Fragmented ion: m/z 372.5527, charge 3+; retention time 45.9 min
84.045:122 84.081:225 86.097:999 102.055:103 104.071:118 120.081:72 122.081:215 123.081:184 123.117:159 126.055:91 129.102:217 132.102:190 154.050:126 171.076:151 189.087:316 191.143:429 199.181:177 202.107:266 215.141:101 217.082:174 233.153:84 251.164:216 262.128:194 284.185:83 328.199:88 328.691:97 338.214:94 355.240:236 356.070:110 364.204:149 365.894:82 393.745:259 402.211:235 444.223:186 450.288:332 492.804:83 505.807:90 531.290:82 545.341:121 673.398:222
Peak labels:
132.10,y1 +L
545.34,y4 +EKR
673.40,y5 +Q
393.75,y6^2 +L
450.29,y7^2 +L
217.08,b2 +SE
328.20,y5-H2O^2
328.69,y5-NH3^2
505.81,y8-H2O^2
189.09,a2
84.05,Imm-E-H2O
84.08,Imm-K-NH3
86.10,Imm-L/I
102.06,Imm-E
Shortlist:
#1 SELLQEKRL	95%
Backbone bonds with an ion: 5 of 8; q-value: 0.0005; Species: Homo sapiens; Observed mass: 1114.636 Da

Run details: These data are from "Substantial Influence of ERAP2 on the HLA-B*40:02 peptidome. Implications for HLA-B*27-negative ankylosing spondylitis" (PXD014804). This sample is of Homo sapiens origin. Experimental condition: strain: HMy2.C1R transfected with HLA-B*40:02; material: B lymphoblastoid cells; extract: HLA class I-bound peptides (W6/32 immunoaffinity, acid elution). The experiment did not involve protease digestion of the sample. Fragment spectra were generated by HCD and measured on Q Exactive.